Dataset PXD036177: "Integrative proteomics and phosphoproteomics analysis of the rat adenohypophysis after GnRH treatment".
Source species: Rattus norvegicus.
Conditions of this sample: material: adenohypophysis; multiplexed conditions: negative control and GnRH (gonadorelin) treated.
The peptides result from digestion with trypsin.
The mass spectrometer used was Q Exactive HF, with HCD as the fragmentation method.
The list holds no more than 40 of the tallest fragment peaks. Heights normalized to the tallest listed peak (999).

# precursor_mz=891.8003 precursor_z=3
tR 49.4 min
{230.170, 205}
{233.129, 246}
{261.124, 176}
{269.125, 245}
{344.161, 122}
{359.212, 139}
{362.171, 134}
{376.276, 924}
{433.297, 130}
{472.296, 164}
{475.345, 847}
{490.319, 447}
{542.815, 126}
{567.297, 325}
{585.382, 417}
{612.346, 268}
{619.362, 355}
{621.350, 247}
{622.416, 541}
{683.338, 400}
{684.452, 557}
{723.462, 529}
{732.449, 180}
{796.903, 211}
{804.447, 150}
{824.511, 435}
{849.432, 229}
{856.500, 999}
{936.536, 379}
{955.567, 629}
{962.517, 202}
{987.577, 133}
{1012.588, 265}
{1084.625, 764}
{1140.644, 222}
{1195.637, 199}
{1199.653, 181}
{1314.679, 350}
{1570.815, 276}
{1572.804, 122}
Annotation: whole tag 230.17 | y1 376.28 | y2 433.30 | y3 490.32 | b3 567.30 | y4 619.36 | y5 732.45 | b6 849.43 | y7 936.54 | b7 962.52 | y9 1195.64
Putative peptide: [+229.1629]-SSYPGQITGNMIC[+57.0215]VGFLEGGK[+229.1629] [0.99]
Molecular formula: C112[13C]8H191N27[15N]2O35S2
Precursor mass error: +3.1 ppm
Matched intensity: 27%
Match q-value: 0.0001
Species: Sus scrofa
Observed mass: 2672.379 Da